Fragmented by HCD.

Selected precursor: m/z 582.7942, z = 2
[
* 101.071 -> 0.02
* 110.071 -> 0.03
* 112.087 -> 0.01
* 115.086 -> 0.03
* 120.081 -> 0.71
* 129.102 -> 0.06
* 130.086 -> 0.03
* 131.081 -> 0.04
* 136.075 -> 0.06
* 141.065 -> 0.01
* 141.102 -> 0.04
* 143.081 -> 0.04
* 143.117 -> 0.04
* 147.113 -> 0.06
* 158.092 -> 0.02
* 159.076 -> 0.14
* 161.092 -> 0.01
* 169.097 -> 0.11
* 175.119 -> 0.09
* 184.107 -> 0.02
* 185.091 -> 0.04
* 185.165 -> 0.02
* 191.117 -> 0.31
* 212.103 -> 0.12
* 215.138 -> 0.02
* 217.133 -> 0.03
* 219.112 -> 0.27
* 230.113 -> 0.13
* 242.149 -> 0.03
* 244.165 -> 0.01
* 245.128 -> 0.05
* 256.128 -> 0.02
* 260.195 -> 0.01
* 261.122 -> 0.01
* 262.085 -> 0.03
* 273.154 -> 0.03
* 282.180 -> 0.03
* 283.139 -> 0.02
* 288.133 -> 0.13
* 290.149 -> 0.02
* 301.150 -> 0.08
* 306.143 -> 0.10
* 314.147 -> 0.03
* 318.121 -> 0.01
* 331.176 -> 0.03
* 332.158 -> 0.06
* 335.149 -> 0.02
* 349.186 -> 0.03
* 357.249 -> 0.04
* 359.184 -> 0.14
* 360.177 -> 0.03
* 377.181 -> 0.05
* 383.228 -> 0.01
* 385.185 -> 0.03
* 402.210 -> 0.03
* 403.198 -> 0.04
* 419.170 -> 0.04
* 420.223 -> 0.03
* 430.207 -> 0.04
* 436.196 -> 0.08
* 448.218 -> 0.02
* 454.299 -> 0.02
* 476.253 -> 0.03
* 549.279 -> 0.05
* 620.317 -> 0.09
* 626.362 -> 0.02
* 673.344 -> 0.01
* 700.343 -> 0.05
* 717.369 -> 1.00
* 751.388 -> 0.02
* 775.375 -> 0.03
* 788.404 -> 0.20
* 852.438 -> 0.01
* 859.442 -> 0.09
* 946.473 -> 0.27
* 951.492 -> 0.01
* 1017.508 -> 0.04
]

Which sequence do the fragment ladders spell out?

The precursor sits at m/z 582.7942 with charge 2+, so the neutral mass is 1163.574 Da.

Beginning at water plus a proton (19.018), read the y ions from the C-terminus:
y1 175.119: +156.101 = R
y2 335.149: +160.030 = C(+57.02)
y3 436.196: +101.047 = T
y4 549.279: +113.083 = L/I
y5 620.317: +71.038 = A
y6 717.369: +97.052 = P
y7 788.404: +71.035 = A
y8 859.442: +71.038 = A
y9 946.473: +87.031 = S
y10 1017.508: +71.035 = A
What is left from the last y ion to MH+: 147.07 = F

Reading the b ions from the N-terminus, with a proton (1.007) as the start:
b2 219.112: +218.105 = a gap consistent with A + F
b3 306.143: +87.031 = S
b4 377.181: +71.038 = A
b5 448.218: +71.037 = A

With a calculated mass of 1163.576 Da, FASAAPAITC[Carbamidomethyl]R is the matched peptide. The steps do not tell L from I, so the letters chosen there are not shown by the ladders.

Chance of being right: 0.99
Peak identities: y1+ at 175.119; y2+ at 335.149; y3+ at 436.196; y4+ at 549.279; y5+ at 620.317; y6+ at 717.369; y6++ at 359.184; y7+ at 788.404; y8+ at 859.442; y9+ at 946.473; y10+ at 1017.508; b2+ at 219.112; b3+ at 306.143; b4+ at 377.181; b5+ at 448.218; y1-NH3+ at 158.092; y2-NH3+ at 318.121; y3-NH3+ at 419.170; y6-NH3+ at 700.343; b3-H2O+ at 288.133; b5-H2O+ at 430.207; a2+ at 191.117; a4+ at 349.186; a5+ at 420.223; internal AA-CO at 115.086; internal AS-CO at 131.081; internal AS-H2O at 141.065; internal AP-CO at 141.102; internal AA at 143.081; internal AS at 159.076; internal AP at 169.097; internal ASA-H2O at 212.103; internal IT at 215.138; internal ASA at 230.113; internal TC[Carbamidomethyl] at 262.085; internal PAI at 282.180; internal ASAA at 301.150; internal PAIT at 383.228; immonium R-NH3 at 112.087; immonium F at 120.081